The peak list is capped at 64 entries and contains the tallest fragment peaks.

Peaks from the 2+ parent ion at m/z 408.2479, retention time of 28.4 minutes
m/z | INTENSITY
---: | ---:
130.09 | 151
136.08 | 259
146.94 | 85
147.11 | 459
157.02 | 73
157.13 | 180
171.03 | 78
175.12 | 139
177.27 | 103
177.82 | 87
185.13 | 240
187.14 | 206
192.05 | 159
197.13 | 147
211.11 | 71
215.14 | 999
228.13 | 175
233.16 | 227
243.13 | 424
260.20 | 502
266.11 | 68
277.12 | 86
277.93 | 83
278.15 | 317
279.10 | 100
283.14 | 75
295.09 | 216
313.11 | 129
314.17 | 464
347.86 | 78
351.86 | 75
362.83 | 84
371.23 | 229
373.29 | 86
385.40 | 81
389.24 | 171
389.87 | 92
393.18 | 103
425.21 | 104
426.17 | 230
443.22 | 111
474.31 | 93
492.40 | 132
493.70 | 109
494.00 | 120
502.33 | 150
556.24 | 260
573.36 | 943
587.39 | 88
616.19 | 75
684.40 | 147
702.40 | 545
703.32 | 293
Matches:
1. LEALELK	0.90
PTMs: none
Error: +1.5 ppm
Order not shown by the fragments: none
Ions assigned:
mz,ion
215.14,a(2)
573.36,y(5)
702.40,y(6)
260.20,y(2)
314.17,b(3)
147.11,y(1)
243.13,b(2)
185.13,int(AL)
371.23,y(3)-H2O
157.13,int(AL-CO)
389.24,y(3)
130.09,y(1)-NH3
502.33,y(4)
684.40,y(6)-H2O

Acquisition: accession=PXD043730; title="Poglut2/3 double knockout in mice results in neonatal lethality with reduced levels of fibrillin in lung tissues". The sample originates from Mus musculus. Enzymatic digestion was performed using trypsin. Instrument used: Q Exactive. Fragmentation used: HCD.